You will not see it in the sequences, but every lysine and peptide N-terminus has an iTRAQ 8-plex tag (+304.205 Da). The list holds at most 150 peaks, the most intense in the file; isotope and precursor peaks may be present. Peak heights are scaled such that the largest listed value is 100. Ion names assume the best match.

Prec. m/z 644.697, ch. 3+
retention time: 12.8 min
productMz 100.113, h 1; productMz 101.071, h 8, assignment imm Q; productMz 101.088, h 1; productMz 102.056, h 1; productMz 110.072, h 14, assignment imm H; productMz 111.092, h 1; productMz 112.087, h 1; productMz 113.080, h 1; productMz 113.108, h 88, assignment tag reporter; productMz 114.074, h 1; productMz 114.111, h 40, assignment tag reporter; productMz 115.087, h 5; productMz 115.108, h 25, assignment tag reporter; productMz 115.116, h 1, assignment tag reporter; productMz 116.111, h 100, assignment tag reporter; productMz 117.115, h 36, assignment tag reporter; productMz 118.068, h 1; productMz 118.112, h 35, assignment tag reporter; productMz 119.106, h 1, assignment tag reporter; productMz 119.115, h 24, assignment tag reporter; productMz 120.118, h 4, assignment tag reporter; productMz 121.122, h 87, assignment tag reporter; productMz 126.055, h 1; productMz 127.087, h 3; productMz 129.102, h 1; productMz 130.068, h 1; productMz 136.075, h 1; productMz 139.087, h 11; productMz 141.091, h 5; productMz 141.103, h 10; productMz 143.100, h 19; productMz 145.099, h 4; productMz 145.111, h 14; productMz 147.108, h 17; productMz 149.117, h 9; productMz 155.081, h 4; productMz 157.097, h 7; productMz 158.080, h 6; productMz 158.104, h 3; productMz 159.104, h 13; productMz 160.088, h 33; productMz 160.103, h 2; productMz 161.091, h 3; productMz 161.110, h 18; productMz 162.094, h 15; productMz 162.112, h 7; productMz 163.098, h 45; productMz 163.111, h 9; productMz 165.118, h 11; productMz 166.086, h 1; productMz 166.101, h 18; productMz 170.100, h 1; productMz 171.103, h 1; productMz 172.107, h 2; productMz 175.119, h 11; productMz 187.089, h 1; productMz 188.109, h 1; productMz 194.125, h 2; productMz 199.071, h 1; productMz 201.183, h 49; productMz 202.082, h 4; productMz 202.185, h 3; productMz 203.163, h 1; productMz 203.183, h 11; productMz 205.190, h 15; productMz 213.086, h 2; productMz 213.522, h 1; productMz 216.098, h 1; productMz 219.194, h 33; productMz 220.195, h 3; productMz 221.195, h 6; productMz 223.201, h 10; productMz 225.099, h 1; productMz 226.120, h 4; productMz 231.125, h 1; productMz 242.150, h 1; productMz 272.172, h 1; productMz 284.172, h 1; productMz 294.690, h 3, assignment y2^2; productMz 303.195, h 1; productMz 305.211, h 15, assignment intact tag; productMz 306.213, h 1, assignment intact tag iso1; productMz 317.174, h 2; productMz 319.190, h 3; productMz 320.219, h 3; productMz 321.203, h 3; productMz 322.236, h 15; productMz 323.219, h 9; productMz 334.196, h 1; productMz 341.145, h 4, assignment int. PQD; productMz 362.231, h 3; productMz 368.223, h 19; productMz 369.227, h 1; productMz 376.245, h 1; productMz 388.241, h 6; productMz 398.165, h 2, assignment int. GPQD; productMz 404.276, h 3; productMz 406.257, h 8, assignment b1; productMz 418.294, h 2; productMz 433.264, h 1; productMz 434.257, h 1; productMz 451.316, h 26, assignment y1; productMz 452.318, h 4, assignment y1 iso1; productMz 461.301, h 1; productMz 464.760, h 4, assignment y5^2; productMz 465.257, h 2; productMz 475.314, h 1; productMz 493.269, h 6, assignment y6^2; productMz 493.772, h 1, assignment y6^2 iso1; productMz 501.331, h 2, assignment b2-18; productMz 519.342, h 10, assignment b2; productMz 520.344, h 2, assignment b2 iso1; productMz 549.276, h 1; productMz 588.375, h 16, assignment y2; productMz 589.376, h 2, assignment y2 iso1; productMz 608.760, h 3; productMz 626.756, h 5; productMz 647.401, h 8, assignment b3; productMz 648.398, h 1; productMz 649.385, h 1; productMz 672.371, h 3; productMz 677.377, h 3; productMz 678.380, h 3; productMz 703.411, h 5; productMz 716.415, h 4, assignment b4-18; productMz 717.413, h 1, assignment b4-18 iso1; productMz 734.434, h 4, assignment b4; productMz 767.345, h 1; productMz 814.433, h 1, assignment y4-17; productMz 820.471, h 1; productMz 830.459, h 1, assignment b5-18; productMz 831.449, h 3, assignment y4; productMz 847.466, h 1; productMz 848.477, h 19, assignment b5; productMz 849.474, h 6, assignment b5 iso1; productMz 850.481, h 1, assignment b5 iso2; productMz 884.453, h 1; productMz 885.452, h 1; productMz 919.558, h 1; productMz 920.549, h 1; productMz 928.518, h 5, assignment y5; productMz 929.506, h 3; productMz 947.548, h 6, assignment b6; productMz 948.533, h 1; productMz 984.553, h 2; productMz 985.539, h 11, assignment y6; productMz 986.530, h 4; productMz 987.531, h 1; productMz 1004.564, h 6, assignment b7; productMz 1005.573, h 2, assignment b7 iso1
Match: TLQSNVGPQDHK, 0.99
Mods: only the fixed ones | Formula: C69[13C]14H138N24[15N]2O26 | Intensity explained: 52% | Backbone bonds with an ion: 10 of 11 | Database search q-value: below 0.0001 | From protein: Inositol polyphosphate 1-phosphatase (A0A3Q1G5R3) | Protein positions: 322-333 | Species: Acanthochromis polyacanthus | Neutral mass: 1931.069 Da

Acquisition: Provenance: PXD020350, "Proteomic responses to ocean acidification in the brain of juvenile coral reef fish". The sample comes from Acanthochromis polyacanthus. Sample conditions: material: whole brain; time: juvenile, 5 weeks old; extract: protein, tryptic peptides, SCX fractionated; mixed channels: control and elevated CO2 (short-term, long-term, inter-generational) for sensitive and tolerant parental phenotypes. Digestion protease: trypsin. Instrument | Q Exactive HF.